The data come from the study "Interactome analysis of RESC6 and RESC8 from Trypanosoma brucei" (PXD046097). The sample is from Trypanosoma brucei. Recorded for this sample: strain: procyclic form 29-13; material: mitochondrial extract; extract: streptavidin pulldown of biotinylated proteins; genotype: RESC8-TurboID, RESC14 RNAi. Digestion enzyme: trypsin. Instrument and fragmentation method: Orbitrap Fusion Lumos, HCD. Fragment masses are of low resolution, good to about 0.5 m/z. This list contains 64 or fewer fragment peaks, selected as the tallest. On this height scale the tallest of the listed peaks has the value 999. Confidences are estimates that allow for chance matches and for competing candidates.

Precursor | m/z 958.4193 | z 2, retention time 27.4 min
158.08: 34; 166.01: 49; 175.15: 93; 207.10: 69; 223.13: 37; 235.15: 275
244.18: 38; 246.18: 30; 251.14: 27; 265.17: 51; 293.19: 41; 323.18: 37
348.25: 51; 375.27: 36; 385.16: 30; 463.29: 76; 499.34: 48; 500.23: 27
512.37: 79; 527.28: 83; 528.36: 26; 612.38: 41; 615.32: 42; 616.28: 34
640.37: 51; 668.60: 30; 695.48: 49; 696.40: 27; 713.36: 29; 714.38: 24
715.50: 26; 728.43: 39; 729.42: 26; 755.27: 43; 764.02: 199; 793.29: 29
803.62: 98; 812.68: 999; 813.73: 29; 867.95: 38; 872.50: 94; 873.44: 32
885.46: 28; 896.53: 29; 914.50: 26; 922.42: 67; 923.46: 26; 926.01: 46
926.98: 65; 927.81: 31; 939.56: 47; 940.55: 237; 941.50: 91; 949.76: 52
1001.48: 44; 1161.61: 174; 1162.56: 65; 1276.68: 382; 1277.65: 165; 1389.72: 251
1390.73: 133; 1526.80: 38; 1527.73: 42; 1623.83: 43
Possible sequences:
#1 YEPHIDC(cam)EGSSEHSIR - secure
Formula: C79H118N24O30S; Monoisotopic mass: 1914.8166 Da; Intensity explained: 65%; Cleavages seen: 11 of 15; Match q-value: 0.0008; Protein match: Dynein heavy chain, putative (Tb11.02.0760, Q386I6); Residues: 944-959; Observed mass: 1914.824 Da; Residues whose order the peaks leave open: Y1-E2, G9-S10, S11-E12, S14-I15
Peak identities: y1-NH3 = 158.08, y1 = 175.15, a2 = 265.17, b2 = 293.19, y3 = 375.27, a4 = 499.34, y4 = 512.37, b4 = 527.28, b4 isotope = 528.36, a5 = 612.38, b5 = 640.37, y12++ = 695.48, y6 = 728.43, y13++ = 764.02, y14-H2O++ = 803.62, y14++ = 812.68, y8 = 872.50, y8 isotope = 873.44, y9 = 1001.48, y10 = 1161.61, y10 isotope = 1162.56, y11 = 1276.68, y11 isotope = 1277.65, y12 = 1389.72, y12 isotope = 1390.73, y13 = 1526.80, y13 isotope = 1527.73, y14 = 1623.83